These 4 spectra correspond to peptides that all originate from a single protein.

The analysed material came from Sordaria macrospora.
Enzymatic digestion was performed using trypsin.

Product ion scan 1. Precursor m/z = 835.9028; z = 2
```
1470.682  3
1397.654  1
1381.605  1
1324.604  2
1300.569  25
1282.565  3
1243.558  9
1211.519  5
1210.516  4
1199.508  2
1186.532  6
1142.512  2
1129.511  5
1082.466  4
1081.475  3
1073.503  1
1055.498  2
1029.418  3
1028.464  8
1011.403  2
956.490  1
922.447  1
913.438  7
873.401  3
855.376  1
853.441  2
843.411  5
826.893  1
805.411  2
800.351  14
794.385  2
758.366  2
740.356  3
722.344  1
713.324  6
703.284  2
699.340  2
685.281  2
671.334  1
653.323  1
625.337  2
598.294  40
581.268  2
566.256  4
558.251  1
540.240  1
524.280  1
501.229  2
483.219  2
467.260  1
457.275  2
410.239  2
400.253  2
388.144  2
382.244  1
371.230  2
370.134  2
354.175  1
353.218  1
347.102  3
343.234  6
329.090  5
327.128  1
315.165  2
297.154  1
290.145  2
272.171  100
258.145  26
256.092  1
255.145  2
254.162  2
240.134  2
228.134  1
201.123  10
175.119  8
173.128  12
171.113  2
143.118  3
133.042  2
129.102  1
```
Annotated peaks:
y1	175.119
y2	272.171
y5	598.294
y6	713.324
y7	800.351
y8	913.438
y9	1028.464
y10	1129.511
y11	1186.532
y12	1243.558
y13	1300.569
y15	1470.682
b2	201.123
b3	258.145
b4	371.230
b9	758.366
b12	1073.503
y2-H2O	254.162
y2-NH3	255.145
y5-NH3	581.268
y13-H2O	1282.565
b3-H2O	240.134
b4-H2O	353.218
b5-H2O	410.239
b6-H2O	467.260
b7-H2O	524.280
b9-H2O	740.356
b10-H2O	853.441
b12-H2O	1055.498
a2	173.128
a4	343.234
precursor-H2O^2+	826.893
internal LG-CO	143.118
internal LG	171.113
internal GLG	228.134
internal DPN	327.128
Call: SLGLGGGTDLSDPNDPR - 99%

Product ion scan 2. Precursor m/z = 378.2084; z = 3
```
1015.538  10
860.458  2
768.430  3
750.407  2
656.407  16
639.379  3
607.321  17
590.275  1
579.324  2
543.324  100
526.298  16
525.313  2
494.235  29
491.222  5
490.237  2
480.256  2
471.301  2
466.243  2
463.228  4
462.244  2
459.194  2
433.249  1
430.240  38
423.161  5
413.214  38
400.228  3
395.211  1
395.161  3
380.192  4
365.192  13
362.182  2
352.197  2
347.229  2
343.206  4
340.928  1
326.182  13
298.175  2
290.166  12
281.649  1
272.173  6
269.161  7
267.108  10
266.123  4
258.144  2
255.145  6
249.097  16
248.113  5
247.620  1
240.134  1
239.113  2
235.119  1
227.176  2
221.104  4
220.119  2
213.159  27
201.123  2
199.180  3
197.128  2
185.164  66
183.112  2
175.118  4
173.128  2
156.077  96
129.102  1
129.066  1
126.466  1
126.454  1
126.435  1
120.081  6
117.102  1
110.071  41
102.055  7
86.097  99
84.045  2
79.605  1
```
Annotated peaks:
y1	156.077
y2	269.161
y3	326.182
y4	413.214
y5	526.298
y6	639.379
y7	768.430
b3	365.192
b4	494.235
b4^2+	247.620
b5	607.321
y7-H2O	750.407
y9-H2O	1015.538
b6-NH3^2+	352.197
a4	466.243
a5	579.324
internal LS-CO	173.128
internal LS-H2O	183.112
internal IL-CO	199.180
internal LS	201.123
internal IL	227.176
internal HE-CO	239.113
internal LSG-H2O	240.134
internal HE-H2O	249.097
internal LSG	258.144
internal QH	266.123
internal HE	267.108
internal HEI-H2O	362.182
internal HEI	380.192
immonium E-H2O	84.045
immonium L/I	86.097
immonium E	102.055
immonium H	110.071
Call: VQHEILSGLH - 99%

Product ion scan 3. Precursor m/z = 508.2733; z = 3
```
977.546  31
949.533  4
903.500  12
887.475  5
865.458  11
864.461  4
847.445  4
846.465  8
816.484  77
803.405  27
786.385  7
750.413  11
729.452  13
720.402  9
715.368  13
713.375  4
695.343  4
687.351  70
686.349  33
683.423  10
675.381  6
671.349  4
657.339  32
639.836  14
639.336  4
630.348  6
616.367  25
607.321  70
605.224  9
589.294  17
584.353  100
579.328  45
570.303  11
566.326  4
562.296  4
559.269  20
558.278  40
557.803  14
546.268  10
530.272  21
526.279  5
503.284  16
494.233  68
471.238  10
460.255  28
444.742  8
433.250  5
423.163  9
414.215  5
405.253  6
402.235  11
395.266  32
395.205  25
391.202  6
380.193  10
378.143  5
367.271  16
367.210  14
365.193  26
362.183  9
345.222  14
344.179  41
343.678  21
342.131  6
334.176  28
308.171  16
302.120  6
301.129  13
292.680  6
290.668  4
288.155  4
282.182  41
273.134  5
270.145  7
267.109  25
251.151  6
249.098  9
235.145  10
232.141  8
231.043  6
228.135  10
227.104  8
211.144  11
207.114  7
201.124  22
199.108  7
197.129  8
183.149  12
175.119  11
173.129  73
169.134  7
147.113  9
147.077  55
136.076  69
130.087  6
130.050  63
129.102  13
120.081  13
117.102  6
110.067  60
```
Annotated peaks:
y1	147.077
y4	546.268
y7	803.405
b2	228.135
b3	365.193
b4	494.233
b5	607.321
b6	720.402
b8	864.461
b9	977.546
b10^2+	557.803
b11^2+	639.336
y1-NH3	130.050
y7-NH3	786.385
y11-NH3^2+	639.836
a5	579.328
internal GLH	308.171
internal HEI-H2O	362.183
internal HEI	380.193
internal SGLH	395.205
internal LHY	414.215
internal GLHY	471.238
immonium Y	136.076
Call: VQHEILSGLHYVQ - 99%

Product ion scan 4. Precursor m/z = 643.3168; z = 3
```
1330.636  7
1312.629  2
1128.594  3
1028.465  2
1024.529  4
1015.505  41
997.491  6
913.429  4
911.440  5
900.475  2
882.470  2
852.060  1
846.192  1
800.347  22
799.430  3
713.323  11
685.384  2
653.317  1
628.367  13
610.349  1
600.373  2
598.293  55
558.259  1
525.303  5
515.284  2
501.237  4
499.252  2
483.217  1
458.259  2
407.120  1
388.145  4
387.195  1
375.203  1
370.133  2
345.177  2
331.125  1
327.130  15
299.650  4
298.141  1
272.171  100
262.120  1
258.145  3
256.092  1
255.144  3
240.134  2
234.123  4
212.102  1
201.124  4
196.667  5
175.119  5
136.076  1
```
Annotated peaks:
y1	175.119
y2	272.171
y3	387.195
y4	501.237
y5	598.293
y5^2+	299.650
y6	713.323
y7	800.347
y8	913.429
y9	1028.465
b2	258.145
b3	345.177
b4	458.259
b5	515.284
b6	628.367
b7	685.384
b9	799.430
b10	900.475
b11	1015.505
b12	1128.594
b14	1330.636
y2-NH3	255.144
b2-H2O	240.134
b6-H2O	610.349
b10-H2O	882.470
b11-H2O	997.491
b11-H2O^2+	499.252
b14-H2O	1312.629
a6	600.373
internal SL	201.124
internal PN	212.102
internal DPN	327.130
internal GGTD	331.125
Call: KESLGLGGGTDLSDPNDPR - 99%

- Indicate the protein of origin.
  Rho GDP-dissociation inhibitor (SMACR_04679, A0A8S8ZS16).

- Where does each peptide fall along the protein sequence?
  KESLGLGGGTDLSDPNDPR (43-61), SLGLGGGTDLSDPNDPR (45-61), VQHEILSGLH (112-121), VQHEILSGLHYVQ (112-124).

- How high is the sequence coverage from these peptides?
  16% (32 of 201 residues).